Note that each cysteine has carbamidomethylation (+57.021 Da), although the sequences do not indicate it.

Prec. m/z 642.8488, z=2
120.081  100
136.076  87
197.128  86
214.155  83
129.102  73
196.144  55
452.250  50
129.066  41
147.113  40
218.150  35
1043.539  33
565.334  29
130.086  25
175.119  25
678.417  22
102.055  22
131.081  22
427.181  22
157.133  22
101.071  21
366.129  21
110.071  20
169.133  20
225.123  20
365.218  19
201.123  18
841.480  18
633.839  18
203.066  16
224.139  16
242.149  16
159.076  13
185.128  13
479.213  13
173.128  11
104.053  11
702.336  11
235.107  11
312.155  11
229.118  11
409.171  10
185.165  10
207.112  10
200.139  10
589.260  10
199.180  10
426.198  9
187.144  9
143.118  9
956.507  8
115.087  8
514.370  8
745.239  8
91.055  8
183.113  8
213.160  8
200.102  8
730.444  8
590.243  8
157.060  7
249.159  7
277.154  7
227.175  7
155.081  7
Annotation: y1 +K = 147.113 | y2 +A = 218.150 | y3 +F = 365.218 | y4 +S = 452.250 | y5 +I = 565.334 | y6 +L = 678.417 | y7 +Y = 841.480 | y8 +D = 956.507 | y9 +S = 1043.539 | b2 +QI = 242.149 | y1-H2O = 129.102 | y1-NH3 = 130.086 | y2-H2O = 200.139 | y2-NH3 = 201.123 | b2-H2O = 224.139 | b2-NH3 = 225.123 | b3-NH3 = 312.155 | b4-H2O = 426.198 | b4-NH3 = 427.181 | b5-H2O = 589.260 | b5-NH3 = 590.243 | a1 = 101.071 | a2 = 214.155 | precursor-H2O++ = 633.839 | int LI-CO = 199.180 | int SD = 203.066 | int SF-CO = 207.112 | int LI = 227.175 | int SF = 235.107 | int YL-CO = 249.159 | int YL = 277.154 | int SDY = 366.129 | int ISDY = 479.213 | imm(F) = 120.081 | imm(Y) = 136.076
Best hit: QISDYLISFAK
P(correct): 99%
Alternatives: none
Modified residues: none
Calculated monoisotopic mass: 1283.6762 Da
Cleavages seen: 9 of 10
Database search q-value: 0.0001

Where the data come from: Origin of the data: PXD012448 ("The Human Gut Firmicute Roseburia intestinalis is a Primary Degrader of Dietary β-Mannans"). The sample analysed here came from Roseburia intestinalis L1-82. Conditions of this sample: strain: L1-82; genome: PRJNA30005; medium: YCFA with 0.5% glucose; time: mid-exponential phase. Proteolysis was carried out with trypsin. Spectra were acquired by HCD fragmentation; the instrument was Q Exactive.